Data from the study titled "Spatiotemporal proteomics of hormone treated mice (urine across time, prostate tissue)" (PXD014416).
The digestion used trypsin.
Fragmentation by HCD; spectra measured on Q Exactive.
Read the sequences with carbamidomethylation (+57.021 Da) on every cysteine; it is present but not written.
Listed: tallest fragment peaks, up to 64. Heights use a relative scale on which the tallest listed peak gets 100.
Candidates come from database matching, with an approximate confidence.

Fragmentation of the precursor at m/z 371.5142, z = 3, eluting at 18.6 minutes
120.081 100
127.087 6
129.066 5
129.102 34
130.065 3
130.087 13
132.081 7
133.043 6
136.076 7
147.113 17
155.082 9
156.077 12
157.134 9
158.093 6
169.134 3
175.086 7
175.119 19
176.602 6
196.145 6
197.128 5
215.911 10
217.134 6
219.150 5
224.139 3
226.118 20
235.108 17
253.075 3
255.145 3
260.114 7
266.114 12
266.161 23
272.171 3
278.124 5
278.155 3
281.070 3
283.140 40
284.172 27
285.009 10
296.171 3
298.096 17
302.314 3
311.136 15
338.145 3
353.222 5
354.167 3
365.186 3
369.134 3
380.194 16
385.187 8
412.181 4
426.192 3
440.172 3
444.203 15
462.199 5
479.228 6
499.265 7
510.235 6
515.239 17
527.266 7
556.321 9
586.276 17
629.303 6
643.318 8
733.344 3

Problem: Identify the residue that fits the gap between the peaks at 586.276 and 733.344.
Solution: Between the peaks lies a gap of 147.068, matching phenylalanine (F), for which the residue mass is 147.068.

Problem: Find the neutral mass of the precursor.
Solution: It comes to 1111.521 Da, via (m/z − 1.00728) × 3.

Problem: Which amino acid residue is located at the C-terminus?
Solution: The residue is lysine (K).

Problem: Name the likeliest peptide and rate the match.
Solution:
1. PQGPFAACHK - 0.99

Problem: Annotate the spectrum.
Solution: 120.081 imm. F | 283.140 b3 | 129.102 y1-18 | 284.172 y2 | 266.161 y2-18 | 226.118 b2 | 515.239 y4 | 147.113 y1 | 586.276 y5 | 298.096 int. CH | 380.194 b4 | 444.203 y3 | 130.087 y1-17 | 266.114 b3-17 | 155.082 int. GP | 499.265 a5 | 527.266 b5 | 133.043 imm. C(cam) | 510.235 b5-17 | 127.087 int. GP-28 | 369.134 int. ACH | 440.172 int. AACH | 255.145 a3 | 733.344 y6 | 426.192 y3-18

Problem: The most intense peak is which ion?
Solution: m/z 120.081 is assigned as imm. F, that is, the immonium ion of phenylalanine.

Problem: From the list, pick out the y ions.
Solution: y1, y2, y3, y4, y5 and y6.

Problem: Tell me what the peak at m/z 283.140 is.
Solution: The peak at m/z 283.140 is assigned to b3, which represents the first 3 residues (PQG), charge 1+.